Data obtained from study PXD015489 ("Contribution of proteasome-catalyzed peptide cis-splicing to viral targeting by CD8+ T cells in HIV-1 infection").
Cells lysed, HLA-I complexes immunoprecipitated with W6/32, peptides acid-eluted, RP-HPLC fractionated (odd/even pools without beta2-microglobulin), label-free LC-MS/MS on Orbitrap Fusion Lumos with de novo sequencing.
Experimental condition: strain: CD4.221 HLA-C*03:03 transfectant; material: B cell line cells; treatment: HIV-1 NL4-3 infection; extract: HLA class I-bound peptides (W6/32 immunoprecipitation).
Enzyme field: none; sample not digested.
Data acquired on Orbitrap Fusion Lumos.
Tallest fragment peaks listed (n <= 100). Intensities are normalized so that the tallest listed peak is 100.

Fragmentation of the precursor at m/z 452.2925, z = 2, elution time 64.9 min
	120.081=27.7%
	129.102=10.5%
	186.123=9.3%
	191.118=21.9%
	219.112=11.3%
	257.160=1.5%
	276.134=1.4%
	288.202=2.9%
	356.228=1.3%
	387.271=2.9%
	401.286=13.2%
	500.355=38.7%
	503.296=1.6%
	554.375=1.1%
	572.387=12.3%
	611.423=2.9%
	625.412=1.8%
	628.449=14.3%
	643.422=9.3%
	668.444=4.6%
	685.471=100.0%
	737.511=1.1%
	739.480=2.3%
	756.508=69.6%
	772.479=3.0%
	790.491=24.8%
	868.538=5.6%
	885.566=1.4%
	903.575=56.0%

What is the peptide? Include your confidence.
- FAGKVLRL (0.99)

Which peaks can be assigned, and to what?
120.081 -> Imm-F, 186.123 -> internal GK, 191.118 -> a2, 219.112 -> b2, 257.160 -> internal AGK, 276.134 -> b3, 288.202 -> y2, 356.228 -> internal AGKV, 401.286 -> y3, 500.355 -> y4, 503.296 -> b5, 611.423 -> y5-17, 628.449 -> y5, 668.444 -> y6-17, 685.471 -> y6, 739.480 -> y7-17, 756.508 -> y7, 772.479 -> b7, 903.575 -> parent

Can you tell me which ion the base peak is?
At m/z 685.471: y6, corresponding to the last 6 residues (GKVLRL), charge 1+.

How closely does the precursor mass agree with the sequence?
The calculated value is m/z 452.2924, and the resulting error is +0.3 ppm.

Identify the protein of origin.
Ubiquitin-associated domain-containing protein 1 (UBAC1, Q9BSL1), residues 9 to 16.